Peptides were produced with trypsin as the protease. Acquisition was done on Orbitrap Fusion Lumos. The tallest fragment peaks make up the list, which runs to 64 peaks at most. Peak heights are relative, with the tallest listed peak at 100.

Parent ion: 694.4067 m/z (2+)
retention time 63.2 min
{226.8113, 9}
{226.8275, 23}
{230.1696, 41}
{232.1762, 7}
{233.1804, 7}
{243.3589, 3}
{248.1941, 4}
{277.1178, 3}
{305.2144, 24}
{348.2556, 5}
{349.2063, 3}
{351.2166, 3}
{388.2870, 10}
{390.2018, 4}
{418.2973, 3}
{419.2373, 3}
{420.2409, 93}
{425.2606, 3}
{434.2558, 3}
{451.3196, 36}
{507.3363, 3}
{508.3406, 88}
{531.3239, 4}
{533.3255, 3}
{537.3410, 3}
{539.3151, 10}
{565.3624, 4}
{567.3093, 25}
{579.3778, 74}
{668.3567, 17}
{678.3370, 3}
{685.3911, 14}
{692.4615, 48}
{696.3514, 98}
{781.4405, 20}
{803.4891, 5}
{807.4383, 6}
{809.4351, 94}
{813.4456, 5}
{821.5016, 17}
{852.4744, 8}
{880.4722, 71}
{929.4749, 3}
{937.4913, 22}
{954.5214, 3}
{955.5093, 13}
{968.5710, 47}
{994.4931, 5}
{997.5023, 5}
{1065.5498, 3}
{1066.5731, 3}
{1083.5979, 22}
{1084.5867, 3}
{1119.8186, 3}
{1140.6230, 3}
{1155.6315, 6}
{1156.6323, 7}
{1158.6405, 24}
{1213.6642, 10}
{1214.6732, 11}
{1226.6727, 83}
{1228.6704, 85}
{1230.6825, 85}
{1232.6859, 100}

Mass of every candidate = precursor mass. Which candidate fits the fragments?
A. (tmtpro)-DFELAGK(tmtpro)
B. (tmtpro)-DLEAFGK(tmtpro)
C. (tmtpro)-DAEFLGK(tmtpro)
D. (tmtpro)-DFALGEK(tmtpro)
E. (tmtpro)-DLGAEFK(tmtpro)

Best fit: A
Number of matched b and y ions: 12 for A, 7 for B, 6 for C, 6 for D and 5 for E.

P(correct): 99%
Peaks accounted for: 451.32 -> y1 | 508.34 -> y2 | 579.38 -> y3 | 692.46 -> y4 | 821.50 -> y5 | 968.57 -> y6 | 420.24 -> b1 | 567.31 -> b2 | 696.35 -> b3 | 809.44 -> b4 | 880.47 -> b5 | 937.49 -> b6 | 803.49 -> y5-H2O | 678.34 -> b3-H2O | 539.32 -> a2 | 668.36 -> a3 | 781.44 -> a4 | 852.47 -> a5 | 277.12 -> internal FE | 390.20 -> internal FEL | 305.21 -> tag ion